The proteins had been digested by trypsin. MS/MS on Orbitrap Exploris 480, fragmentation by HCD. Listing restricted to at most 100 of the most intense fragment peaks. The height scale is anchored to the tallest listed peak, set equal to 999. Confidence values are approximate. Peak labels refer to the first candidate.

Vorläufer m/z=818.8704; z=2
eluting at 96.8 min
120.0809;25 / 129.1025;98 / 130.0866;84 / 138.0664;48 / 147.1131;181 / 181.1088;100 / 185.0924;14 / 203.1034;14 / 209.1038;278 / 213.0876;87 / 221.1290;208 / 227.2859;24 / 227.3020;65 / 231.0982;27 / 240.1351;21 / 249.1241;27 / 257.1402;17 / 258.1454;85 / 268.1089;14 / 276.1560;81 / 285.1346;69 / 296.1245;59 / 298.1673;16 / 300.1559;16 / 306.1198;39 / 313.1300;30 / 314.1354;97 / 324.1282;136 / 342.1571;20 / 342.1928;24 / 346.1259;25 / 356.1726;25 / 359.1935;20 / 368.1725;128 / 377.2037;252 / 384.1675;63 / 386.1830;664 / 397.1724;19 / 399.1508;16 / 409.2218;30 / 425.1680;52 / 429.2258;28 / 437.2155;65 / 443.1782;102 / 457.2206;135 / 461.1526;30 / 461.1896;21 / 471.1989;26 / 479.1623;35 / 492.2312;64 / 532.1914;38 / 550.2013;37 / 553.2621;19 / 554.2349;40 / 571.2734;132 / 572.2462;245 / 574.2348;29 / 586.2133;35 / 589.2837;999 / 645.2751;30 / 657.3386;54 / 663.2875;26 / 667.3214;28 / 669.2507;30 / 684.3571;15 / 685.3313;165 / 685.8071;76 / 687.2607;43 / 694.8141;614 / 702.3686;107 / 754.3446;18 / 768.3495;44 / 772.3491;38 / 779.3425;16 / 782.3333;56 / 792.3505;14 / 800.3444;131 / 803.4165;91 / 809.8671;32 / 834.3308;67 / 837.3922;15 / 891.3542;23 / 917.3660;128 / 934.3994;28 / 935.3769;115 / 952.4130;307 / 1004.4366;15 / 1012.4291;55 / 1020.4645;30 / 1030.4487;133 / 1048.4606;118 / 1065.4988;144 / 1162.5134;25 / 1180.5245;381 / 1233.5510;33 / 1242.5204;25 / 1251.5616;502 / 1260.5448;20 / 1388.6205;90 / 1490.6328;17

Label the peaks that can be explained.
y(1) +K (147.1131), y(2) +E (276.1560), y(3) +T (377.2037), y(4) +D (492.2312), y(5) +P (589.2837), y(6) +L (702.3686), y(7) +T (803.4165), y(8) +C(mmts) (952.4130), y(9) +I (1065.4988), y(10) +D (1180.5245), y(11) +A (1251.5616), y(12) +H (1388.6205), y(12)²⁺ (694.8141), y(13)²⁺ +F (768.3495), b(2) +TF (249.1241), b(3) +H (386.1830), b(4) +A (457.2206), b(5) +D (572.2462), b(6) +I (685.3313), b(7) +C(mmts) (834.3308), b(8) +T (935.3769), b(9) +L (1048.4606), b(11) +PD (1260.5448), b(13) +TE (1490.6328), y(1)-H2O (129.1025), y(1)-NH3 (130.0866), y(2)-H2O (258.1454), y(3)-H2O (359.1935), y(5)-H2O (571.2734), y(6)-H2O (684.3571), y(8)-H2O (934.3994), y(10)-H2O (1162.5134), y(11)-H2O (1233.5510), y(12)-H2O²⁺ (685.8071), b(3)-H2O (368.1725), b(5)-H2O (554.2349), b(6)-H2O (667.3214), b(8)-H2O (917.3660), b(9)-H2O (1030.4487), b(11)-H2O (1242.5204), a(2) (221.1290), a(4) (429.2258), a(6) (657.3386), a(9) (1020.4645), p-H2O²⁺ (809.8671), internal HA-CO (181.1088), internal PD-CO (185.0924), internal TE-CO (203.1034), internal HA (209.1038), internal PD (213.0876), internal TE (231.0982), internal FH-CO (257.1402), internal FH (285.1346), internal PDT-H2O (296.1245), internal ADI (300.1559), internal PDT (314.1354), internal HAD (324.1282), internal DTE (346.1259), internal FHA (356.1726), internal HADI (437.2155), internal PDTE (443.1782), internal C(mmts)TLP (461.1896), internal FHAD (471.1989), internal DIC(mmts)T (479.1623), imm. F (120.0809)

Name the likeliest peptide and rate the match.
1) TFHADIC(mmts)TLPDTEK [0.99]

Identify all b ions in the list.
b2, b3, b4, b5, b6, b7, b8, b9, b11 and b13.